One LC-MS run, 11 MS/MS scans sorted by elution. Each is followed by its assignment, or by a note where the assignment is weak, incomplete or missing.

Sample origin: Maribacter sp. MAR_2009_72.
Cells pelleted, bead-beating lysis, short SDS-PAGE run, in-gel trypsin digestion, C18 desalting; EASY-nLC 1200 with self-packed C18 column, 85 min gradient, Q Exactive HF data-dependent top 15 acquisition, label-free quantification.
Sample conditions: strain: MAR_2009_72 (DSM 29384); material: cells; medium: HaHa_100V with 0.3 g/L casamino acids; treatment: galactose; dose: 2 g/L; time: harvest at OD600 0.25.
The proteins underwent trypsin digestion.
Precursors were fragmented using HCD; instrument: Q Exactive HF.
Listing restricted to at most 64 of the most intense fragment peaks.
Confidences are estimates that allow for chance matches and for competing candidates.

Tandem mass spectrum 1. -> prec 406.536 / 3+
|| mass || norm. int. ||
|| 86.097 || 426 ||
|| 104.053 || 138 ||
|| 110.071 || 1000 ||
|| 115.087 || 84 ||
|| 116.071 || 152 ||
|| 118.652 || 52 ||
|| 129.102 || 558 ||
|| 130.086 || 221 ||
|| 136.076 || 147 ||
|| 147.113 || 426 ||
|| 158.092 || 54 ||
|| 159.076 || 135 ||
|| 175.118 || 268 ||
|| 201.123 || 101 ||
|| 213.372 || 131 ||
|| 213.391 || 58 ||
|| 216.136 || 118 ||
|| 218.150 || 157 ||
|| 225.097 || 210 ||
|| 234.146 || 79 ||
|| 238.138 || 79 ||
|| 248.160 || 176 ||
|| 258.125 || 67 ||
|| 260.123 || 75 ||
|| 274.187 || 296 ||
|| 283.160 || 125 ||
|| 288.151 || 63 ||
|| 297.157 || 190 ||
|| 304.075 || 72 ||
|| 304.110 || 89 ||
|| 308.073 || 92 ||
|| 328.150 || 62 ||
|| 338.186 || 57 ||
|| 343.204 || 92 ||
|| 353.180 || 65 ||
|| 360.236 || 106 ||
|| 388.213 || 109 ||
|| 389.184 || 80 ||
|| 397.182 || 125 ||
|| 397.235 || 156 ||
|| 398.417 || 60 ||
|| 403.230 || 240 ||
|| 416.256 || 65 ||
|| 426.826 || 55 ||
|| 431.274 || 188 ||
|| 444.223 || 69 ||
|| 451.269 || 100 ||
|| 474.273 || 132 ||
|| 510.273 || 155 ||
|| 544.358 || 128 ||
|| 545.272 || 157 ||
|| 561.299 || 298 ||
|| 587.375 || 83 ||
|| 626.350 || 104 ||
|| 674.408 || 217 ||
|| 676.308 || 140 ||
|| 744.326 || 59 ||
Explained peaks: 86.10 [imm. L/I]; 104.05 [imm. M]; 110.07 [imm. H]; 158.09 [y1-NH3]; 175.12 [y1]; 274.19 [y2]; 397.18 [b4]; 403.23 [y3]; 474.27 [y4]; 510.27 [b5]; 561.30 [y5]; 744.33 [b7]
Top hit: TSHALM[+15.9949]SAEVR, 99%
Likely also present: RATDTMLAGKR, charge 3, m/z 407.22; its peaks: 360.24 [y3]; 431.27 [y4]; 444.22 [b4]; 544.36 [y5]; 545.27 [b5]; 676.31 [b6]

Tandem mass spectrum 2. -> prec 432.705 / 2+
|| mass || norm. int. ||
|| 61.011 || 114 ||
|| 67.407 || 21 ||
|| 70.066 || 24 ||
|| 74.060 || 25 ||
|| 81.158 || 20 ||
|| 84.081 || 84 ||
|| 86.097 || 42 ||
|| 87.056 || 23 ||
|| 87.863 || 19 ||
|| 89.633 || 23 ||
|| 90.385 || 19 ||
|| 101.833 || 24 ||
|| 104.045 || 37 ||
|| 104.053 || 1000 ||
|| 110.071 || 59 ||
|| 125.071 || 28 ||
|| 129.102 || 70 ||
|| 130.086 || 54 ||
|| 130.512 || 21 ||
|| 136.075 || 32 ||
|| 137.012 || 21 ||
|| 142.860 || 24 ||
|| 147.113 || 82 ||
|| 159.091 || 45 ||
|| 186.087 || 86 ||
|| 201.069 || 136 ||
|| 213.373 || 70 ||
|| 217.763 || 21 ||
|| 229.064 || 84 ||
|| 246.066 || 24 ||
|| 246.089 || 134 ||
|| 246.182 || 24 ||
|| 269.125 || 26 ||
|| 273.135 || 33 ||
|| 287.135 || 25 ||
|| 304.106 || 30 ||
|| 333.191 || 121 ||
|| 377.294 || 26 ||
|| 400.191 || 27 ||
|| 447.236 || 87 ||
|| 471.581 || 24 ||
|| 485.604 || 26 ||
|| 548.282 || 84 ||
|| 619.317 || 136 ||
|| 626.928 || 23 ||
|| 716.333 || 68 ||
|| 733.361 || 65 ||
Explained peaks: 74.06 [imm. T]; 84.08 [imm. K-NH3]; 87.06 [imm. N]; 104.05 [imm. M]; 129.10 [y1-H2O]; 130.09 [y1-NH3]; 147.11 [y1]; 159.09 [imm. W]; 186.09 [internal NA]; 229.06 [b2-NH3]; 246.09 [b2]; 269.13 [internal NAT-H2O]; 287.14 [internal NAT]; 333.19 [y2]; 447.24 [y3]; 548.28 [y4]; 619.32 [y5]; 716.33 [y6-NH3]; 733.36 [y6]
Top hit: MNATNWK, 99%

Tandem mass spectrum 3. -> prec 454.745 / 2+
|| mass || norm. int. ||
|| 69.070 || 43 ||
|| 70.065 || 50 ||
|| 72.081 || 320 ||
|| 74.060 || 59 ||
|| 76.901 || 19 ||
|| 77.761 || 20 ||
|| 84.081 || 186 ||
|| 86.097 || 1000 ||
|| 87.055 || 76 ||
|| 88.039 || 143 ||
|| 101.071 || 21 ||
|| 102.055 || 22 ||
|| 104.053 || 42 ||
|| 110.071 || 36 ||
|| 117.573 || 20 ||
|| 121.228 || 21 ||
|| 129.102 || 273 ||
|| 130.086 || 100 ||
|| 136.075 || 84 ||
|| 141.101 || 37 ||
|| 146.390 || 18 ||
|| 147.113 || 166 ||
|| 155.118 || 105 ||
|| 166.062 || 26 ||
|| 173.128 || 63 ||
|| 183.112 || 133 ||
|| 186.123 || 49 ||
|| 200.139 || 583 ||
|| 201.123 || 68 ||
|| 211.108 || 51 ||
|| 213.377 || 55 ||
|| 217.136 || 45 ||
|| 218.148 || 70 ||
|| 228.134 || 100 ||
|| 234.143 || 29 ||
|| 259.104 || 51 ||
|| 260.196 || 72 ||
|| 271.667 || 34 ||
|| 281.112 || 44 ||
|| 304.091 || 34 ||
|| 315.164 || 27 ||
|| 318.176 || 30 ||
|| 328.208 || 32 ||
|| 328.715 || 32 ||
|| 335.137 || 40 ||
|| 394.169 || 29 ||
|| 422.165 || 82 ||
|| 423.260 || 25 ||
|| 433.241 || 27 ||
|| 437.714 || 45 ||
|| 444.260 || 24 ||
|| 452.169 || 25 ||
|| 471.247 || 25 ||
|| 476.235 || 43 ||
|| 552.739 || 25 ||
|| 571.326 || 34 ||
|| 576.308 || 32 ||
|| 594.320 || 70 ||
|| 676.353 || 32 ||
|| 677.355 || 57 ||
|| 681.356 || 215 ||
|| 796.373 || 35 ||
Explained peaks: 84.08 [imm. K-NH3]; 86.10 [imm. L/I]; 87.06 [a1]; 129.10 [y1-H2O]; 130.09 [y1-NH3]; 136.08 [imm. Y]; 147.11 [y1]; 173.13 [internal LS-CO]; 183.11 [internal LS-H2O]; 200.14 [a2]; 201.12 [internal LS]; 211.11 [b2-NH3]; 228.13 [b2]; 259.10 [internal SGN]; 260.20 [y2]; 315.16 [b3]; 335.14 [internal GNY]; 422.17 [internal SGNY]; 423.26 [y3]; 594.32 [y5]; 681.36 [y6]
Top hit: NLSGNYIK, 95%

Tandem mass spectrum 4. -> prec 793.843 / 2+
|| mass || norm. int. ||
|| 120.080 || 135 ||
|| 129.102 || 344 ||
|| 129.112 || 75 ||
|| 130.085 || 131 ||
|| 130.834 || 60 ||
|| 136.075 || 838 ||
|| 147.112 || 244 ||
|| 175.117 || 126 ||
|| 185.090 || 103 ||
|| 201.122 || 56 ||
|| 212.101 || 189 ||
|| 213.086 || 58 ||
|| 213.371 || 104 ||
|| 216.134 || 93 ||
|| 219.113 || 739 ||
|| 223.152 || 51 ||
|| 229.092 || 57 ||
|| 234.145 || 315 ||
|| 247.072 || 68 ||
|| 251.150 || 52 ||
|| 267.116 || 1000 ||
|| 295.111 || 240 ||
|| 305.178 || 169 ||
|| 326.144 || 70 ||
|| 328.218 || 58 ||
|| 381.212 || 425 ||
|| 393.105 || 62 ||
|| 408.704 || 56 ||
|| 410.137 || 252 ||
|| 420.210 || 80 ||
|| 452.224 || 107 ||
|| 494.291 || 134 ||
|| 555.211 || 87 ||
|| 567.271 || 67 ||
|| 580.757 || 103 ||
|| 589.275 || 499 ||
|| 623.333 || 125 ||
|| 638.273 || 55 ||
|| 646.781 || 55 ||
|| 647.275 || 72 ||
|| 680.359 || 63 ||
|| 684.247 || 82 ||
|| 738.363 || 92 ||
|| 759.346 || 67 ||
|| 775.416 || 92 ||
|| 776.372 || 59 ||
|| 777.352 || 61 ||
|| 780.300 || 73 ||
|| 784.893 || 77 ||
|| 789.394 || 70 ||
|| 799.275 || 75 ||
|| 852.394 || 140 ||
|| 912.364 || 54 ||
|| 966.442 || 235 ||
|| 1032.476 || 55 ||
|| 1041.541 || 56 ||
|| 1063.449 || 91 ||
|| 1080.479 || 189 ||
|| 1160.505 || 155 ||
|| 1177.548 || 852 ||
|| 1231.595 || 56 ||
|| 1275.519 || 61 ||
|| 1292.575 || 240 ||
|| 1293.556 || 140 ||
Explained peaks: 120.08 [imm. F]; 129.10 [y1-H2O]; 130.09 [y1-NH3]; 136.08 [imm. Y]; 147.11 [y1]; 185.09 [internal DP-CO]; 212.10 [internal PN]; 213.09 [internal DP]; 216.13 [y2-H2O]; 229.09 [internal NN]; 234.15 [y2]; 247.07 [internal MD]; 267.12 [a2]; 295.11 [b2]; 326.14 [internal PNN]; 381.21 [y3]; 410.14 [b3]; 494.29 [y4]; 555.21 [internal PNNND]; 580.76 [y10-NH3++]; 589.28 [y10++]; 623.33 [y5]; 638.27 [y11-NH3++]; 646.78 [y11++]; 738.36 [y6]; 852.39 [y7]; 966.44 [y8]; 1063.45 [y9-NH3]; 1080.48 [y9]; 1160.51 [y10-NH3]; 1177.55 [y10]; 1275.52 [y11-NH3]; 1292.58 [y11]
Top hit: YMDPNNNDEIFSK, 99%

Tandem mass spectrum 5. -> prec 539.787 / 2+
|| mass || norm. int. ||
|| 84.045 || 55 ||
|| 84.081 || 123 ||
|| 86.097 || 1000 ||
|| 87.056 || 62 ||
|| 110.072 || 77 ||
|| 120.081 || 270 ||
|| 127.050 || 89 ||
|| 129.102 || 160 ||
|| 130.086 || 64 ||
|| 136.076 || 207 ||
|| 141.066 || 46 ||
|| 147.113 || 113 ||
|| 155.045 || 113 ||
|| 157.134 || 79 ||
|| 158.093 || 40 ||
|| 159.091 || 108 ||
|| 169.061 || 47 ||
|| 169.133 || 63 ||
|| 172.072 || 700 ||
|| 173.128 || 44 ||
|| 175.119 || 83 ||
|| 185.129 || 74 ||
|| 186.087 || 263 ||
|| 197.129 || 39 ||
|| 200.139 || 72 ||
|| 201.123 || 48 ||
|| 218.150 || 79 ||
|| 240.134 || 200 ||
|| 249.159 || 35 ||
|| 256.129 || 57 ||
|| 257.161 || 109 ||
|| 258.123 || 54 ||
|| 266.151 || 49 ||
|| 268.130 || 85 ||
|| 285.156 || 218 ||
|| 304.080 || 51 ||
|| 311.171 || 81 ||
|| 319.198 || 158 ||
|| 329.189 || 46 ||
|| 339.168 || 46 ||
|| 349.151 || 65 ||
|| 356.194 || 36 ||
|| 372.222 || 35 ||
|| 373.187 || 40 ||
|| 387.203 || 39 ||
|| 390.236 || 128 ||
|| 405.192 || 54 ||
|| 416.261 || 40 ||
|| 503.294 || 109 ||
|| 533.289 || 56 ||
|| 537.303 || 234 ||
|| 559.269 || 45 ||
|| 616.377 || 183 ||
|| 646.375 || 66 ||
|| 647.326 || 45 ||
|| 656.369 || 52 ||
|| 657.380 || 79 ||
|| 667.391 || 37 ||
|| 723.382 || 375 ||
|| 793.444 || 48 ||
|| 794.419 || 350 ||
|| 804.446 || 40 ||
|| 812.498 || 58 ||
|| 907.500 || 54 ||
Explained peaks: 84.08 [imm. K-NH3]; 86.10 [imm. L/I]; 87.06 [imm. N]; 120.08 [imm. F]; 129.10 [y1-H2O]; 130.09 [y1-NH3]; 147.11 [y1]; 155.05 [b2-NH3]; 157.13 [internal IA-CO]; 159.09 [imm. W]; 172.07 [b2]; 185.13 [internal IA]; 200.14 [y2-H2O]; 201.12 [y2-NH3]; 218.15 [y2]; 257.16 [a3]; 258.12 [internal AW]; 268.13 [b3-NH3]; 285.16 [b3]; 319.20 [y3]; 339.17 [b4-NH3]; 356.19 [b4]; 372.22 [y4-H2O]; 390.24 [y4]; 405.19 [internal AWF]; 537.30 [y5]; 723.38 [y6]; 794.42 [y7]; 907.50 [y8]
Top hit: GNIAWFATAK, 99%
Likely also present: ANYIATGNPVLSGAIR, charge 3, m/z 539.63; its peaks: 175.12 [y1]; 186.09 [b2]; 349.15 [b3]; 416.26 [y4]; 503.29 [y5]; 616.38 [y6]; 812.50 [y8]

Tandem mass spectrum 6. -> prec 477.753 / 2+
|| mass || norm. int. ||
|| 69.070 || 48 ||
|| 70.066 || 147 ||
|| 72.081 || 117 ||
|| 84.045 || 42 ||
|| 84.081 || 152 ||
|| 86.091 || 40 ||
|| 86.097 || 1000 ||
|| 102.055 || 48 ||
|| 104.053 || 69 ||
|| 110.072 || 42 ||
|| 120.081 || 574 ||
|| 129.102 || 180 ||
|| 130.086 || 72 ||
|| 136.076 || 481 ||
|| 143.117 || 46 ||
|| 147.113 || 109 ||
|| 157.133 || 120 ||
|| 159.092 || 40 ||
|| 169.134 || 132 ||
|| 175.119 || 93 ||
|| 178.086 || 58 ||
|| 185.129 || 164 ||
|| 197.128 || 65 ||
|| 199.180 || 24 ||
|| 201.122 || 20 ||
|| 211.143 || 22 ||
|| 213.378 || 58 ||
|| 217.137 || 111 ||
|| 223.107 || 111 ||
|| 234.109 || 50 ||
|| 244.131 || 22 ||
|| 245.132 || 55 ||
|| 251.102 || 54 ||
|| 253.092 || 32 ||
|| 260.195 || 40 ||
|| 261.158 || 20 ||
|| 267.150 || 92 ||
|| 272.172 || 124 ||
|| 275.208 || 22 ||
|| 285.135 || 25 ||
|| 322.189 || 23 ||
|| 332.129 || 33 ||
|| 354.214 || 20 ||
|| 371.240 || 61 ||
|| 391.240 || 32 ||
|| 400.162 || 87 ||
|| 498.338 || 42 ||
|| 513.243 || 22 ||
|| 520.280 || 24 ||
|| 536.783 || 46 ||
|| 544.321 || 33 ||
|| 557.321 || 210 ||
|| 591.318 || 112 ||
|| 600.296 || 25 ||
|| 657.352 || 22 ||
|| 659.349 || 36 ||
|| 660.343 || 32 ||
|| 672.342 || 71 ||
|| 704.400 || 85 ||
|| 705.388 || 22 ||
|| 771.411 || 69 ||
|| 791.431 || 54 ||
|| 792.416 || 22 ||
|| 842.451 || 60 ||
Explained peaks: 84.05 [imm. E-H2O]; 84.08 [imm. K-NH3]; 86.10 [imm. L/I]; 102.06 [imm. E]; 104.05 [imm. M]; 129.10 [y1-H2O]; 130.09 [y1-NH3]; 136.08 [imm. Y]; 147.11 [y1]; 223.11 [a2]; 251.10 [b2]; 260.20 [y2]; 332.13 [internal AEM]; 391.24 [y3]; 520.28 [y4]; 591.32 [y5]; 704.40 [y6]; 791.43 [y7]
Top hit: YSIAEMIK, 99%
Likely also present: IAVDWPVR, charge 2, m/z 478.27; its peaks: 175.12 [y1]; 185.13 [b2]; 371.24 [y3]; 557.32 [y4]; 672.34 [y5]; 771.41 [y6]; 842.45 [y7]

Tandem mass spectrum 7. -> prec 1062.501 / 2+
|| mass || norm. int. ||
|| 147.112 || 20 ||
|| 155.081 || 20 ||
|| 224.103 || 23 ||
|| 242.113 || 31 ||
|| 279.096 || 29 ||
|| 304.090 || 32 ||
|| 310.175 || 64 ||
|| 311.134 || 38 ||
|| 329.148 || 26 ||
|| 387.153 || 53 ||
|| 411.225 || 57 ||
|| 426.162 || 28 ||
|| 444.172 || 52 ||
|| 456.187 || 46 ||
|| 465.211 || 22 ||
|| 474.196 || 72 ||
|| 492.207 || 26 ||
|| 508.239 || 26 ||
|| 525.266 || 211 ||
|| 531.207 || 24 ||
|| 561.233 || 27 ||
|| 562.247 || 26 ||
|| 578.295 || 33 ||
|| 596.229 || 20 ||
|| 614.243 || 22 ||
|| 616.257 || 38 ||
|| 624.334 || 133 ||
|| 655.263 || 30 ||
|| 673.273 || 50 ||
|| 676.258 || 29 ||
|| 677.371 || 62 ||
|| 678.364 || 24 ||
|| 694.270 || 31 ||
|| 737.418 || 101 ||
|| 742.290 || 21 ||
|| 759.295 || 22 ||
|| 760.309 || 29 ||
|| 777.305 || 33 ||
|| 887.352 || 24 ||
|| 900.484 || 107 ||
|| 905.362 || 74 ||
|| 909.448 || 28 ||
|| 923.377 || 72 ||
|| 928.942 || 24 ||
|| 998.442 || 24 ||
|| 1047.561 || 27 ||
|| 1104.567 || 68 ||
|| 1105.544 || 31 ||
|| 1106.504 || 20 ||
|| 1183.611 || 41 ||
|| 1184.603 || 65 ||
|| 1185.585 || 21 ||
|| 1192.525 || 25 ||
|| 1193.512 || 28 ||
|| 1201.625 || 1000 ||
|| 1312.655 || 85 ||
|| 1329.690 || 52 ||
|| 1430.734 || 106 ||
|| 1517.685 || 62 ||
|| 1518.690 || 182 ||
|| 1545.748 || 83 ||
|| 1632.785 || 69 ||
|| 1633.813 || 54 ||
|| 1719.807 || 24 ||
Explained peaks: 147.11 [y1]; 155.08 [internal GP]; 224.10 [internal SGP-H2O]; 242.11 [internal SGP]; 310.18 [y2]; 329.15 [internal SGPS]; 387.15 [internal PSSD]; 411.23 [y3]; 465.21 [internal PGFY]; 474.20 [b5-H2O]; 492.21 [b5]; 508.24 [y4-NH3]; 525.27 [y4]; 561.23 [b6-H2O]; 578.30 [internal PGFYL]; 616.26 [internal PSSDTQ]; 624.33 [y5]; 676.26 [b7-H2O]; 694.27 [b7]; 737.42 [y6]; 777.31 [b8-H2O]; 900.48 [y7]; 905.36 [b9-H2O]; 923.38 [b9]; 928.94 [y17-NH3++]; 1047.56 [y8]; 1104.57 [y9]; 1183.61 [y10-H2O]; 1184.60 [y10-NH3]; 1201.63 [y10]; 1312.66 [y11-NH3]; 1329.69 [y11]; 1430.73 [y12]; 1545.75 [y13]; 1632.79 [y14]; 1719.81 [y15]
Top hit: YSGPSSDTQPGFYLVNTYK, 99%

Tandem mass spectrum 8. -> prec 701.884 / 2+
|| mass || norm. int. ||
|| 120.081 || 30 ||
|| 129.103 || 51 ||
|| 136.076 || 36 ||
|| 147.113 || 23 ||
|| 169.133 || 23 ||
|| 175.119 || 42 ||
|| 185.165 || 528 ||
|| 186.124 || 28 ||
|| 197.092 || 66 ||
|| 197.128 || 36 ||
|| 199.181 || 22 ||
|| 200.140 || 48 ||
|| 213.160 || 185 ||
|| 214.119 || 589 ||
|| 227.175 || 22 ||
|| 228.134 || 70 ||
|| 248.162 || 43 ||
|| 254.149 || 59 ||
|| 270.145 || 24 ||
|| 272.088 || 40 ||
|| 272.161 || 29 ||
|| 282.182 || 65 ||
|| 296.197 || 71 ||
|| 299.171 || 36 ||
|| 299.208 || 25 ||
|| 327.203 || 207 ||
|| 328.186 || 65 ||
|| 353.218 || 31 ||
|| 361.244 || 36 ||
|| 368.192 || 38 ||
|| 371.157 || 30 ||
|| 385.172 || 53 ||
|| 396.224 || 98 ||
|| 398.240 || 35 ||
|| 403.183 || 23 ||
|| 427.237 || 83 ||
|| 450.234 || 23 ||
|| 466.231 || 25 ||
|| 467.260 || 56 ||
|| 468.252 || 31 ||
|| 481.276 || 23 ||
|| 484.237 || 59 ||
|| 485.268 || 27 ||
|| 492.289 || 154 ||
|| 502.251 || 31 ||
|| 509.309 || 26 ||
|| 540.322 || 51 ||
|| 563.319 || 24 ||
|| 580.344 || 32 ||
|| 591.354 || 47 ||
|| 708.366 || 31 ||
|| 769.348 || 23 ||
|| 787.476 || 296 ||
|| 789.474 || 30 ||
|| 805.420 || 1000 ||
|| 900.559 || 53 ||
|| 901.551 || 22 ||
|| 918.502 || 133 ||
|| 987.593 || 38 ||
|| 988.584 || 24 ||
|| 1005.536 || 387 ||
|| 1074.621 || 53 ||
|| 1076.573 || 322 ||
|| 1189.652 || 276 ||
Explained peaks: 120.08 [imm. F]; 175.12 [y1]; 186.12 [a2]; 197.09 [b2-NH3]; 200.14 [internal NI-CO]; 214.12 [b2]; 228.13 [internal NI]; 254.15 [internal IAS-H2O]; 272.16 [internal IAS]; 299.17 [internal NIA]; 299.21 [a3]; 327.20 [b3]; 371.16 [internal PSEG]; 398.24 [b4]; 467.26 [b5-H2O]; 484.24 [internal PSEGL]; 485.27 [b5]; 492.29 [y4]; 580.34 [b6-H2O]; 708.37 [y6]; 805.42 [y7]; 918.50 [y8]; 1005.54 [y9]; 1076.57 [y10]; 1189.65 [y11]
Top hit: VNIASIPSEGLFR, 45% or VNIASIPSEGIFR, 45%
Likely also present: VIDSSLPVVMITK, charge 2, m/z 701.40; its peaks: 147.11 [y1]; 213.16 [b2]; 248.16 [y2]; 328.19 [b3]; 361.24 [y3]; 502.25 [b5]; 591.35 [y5]; 787.48 [y7]; 900.56 [y8]; 987.59 [y9]; 1074.62 [y10]

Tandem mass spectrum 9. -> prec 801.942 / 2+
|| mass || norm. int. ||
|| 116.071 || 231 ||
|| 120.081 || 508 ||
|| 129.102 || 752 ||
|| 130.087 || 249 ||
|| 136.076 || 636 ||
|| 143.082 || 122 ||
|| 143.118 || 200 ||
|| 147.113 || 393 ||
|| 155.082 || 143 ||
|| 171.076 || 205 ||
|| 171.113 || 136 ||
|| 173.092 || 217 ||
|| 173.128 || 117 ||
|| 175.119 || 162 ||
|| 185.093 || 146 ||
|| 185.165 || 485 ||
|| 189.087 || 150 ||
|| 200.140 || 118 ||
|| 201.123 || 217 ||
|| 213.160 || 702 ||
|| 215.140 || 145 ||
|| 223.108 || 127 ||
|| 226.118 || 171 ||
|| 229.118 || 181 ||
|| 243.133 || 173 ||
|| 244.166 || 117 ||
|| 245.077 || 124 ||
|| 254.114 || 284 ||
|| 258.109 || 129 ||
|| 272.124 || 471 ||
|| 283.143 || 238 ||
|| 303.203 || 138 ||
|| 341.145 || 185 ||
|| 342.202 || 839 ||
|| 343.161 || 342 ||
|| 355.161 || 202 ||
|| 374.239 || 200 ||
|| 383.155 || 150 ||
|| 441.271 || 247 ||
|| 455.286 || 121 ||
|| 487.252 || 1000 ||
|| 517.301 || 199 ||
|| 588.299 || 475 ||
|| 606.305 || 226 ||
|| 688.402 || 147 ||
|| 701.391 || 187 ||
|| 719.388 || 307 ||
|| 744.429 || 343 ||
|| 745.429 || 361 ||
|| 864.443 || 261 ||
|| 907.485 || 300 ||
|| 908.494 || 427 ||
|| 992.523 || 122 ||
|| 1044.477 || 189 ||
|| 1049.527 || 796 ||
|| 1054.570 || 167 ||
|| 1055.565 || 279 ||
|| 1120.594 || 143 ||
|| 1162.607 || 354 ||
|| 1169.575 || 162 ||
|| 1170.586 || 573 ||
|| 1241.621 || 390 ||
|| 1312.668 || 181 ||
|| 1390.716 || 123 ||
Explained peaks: 129.10 [y1-H2O]; 130.09 [y1-NH3]; 136.08 [imm. Y]; 147.11 [y1]; 185.17 [a2]; 213.16 [b2]; 341.15 [internal PNE]; 342.20 [b3]; 441.27 [b4]; 455.29 [internal LEVL]; 487.25 [y4]; 588.30 [y5]; 864.44 [y7]; 1049.53 [y9]; 1162.61 [y10]; 1390.72 [y12]
Top hit: VLEVLGQYITPNEK, 99%

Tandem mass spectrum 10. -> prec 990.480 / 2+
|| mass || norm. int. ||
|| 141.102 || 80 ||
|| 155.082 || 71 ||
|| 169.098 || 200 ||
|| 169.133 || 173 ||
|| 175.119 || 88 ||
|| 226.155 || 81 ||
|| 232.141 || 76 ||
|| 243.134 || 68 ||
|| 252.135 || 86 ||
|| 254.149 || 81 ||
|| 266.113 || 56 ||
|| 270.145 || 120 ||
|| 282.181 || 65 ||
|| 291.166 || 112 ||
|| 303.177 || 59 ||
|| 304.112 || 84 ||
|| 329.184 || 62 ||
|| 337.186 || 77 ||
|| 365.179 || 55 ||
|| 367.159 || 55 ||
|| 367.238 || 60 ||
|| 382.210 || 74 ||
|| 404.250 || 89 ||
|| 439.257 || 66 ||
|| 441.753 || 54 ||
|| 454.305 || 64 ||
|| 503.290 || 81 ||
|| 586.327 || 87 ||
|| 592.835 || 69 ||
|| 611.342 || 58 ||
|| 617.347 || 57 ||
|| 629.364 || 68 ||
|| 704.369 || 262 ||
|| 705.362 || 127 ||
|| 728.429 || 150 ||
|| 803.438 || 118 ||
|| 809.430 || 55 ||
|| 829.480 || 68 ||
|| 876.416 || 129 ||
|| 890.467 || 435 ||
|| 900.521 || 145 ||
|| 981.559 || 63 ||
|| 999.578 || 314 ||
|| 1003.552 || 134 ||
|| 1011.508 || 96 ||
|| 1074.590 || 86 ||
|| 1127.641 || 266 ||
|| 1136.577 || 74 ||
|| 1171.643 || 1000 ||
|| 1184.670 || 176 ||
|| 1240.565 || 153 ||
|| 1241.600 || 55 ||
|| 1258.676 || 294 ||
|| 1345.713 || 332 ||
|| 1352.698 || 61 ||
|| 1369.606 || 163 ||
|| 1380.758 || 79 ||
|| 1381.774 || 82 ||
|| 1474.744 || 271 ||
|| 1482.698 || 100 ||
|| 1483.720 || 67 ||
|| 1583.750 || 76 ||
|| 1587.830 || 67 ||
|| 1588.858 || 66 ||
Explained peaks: 291.17 [y3]; 404.25 [y4]; 611.34 [b6]; 809.43 [y7]; 876.42 [y16++]; 1011.51 [y9]; 1240.57 [y11]; 1369.61 [y12]; 1482.70 [y13]; 1583.75 [y14]
Top hit: IDPATLENDSDYEILGSK, 90%

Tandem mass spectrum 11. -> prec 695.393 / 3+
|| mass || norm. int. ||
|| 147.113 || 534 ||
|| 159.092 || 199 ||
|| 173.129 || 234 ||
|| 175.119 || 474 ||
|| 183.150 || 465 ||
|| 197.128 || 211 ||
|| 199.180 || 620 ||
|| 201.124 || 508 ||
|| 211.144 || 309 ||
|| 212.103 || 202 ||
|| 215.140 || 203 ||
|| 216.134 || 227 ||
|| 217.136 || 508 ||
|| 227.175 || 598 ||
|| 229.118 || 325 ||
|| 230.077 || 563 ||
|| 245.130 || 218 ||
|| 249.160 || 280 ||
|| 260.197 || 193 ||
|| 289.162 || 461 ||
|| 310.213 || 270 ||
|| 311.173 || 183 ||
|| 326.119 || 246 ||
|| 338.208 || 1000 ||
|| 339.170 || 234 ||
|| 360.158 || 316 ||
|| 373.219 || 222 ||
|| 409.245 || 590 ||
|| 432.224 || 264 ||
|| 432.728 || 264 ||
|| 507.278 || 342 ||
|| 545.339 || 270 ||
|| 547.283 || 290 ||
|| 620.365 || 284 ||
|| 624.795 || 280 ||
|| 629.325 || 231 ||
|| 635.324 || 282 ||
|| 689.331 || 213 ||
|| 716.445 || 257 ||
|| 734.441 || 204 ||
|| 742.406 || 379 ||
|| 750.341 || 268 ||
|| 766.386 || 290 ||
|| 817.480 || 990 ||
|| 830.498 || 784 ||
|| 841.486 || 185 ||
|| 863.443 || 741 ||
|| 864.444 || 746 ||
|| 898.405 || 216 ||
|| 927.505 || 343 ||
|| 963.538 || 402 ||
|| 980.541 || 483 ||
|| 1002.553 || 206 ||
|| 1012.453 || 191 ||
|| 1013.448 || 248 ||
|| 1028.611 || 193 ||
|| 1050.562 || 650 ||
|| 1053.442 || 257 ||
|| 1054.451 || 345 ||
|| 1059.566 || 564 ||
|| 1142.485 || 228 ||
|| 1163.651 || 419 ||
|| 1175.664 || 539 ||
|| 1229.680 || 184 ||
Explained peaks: 147.11 [y1]; 339.17 [b4-NH3]; 507.28 [y5]; 620.37 [y6]; 742.41 [b8]; 830.50 [y8]; 927.51 [y9-H2O]; 1002.55 [y10]; 1059.57 [y11]; 1229.68 [y13]
Top hit: QGLGITTAIGIGGDPIIGTTTK, 90%